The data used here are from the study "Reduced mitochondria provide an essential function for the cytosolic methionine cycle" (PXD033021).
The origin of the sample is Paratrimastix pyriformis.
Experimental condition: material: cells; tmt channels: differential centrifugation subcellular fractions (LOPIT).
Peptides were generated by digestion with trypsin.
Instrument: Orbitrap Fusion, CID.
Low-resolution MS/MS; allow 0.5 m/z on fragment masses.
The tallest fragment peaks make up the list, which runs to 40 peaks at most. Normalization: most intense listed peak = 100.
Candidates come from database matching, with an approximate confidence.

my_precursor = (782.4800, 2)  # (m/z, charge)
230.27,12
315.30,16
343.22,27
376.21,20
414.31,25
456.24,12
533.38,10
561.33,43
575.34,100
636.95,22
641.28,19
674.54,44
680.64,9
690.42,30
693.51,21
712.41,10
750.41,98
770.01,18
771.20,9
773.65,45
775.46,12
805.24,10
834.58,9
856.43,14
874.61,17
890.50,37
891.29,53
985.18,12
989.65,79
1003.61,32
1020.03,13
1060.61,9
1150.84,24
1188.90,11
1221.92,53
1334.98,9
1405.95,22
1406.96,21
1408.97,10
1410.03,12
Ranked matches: {"[TMT6plex]-IAFLTVDAQK[TMT6plex]": "99%"}
Monoisotopic mass: 1562.9438 Da | Precursor error: +1.1 ppm | Intensity explained: 59% | From protein: Protein kinase domain-containing protein (PAPYR_11843, A0ABQ8U8F6) | Position in protein: 123-132
Peak assignments:
| m/z | ion |
|---|---|
| 315.30 | a1 |
| 343.22 | b1 |
| 376.21 | y1 |
| 414.31 | b2 |
| 533.38 | a3 |
| 561.33 | b3 |
| 575.34 | y3 |
| 674.54 | b4 |
| 690.42 | y4 |
| 773.65 | precursor-18^2 |
| 775.46 | b5 |
| 874.61 | b6 |
| 890.50 | y6 |
| 989.65 | b7 |
| 1003.61 | y7 |
| 1060.61 | b8 |
| 1150.84 | y8 |
| 1221.92 | y9 |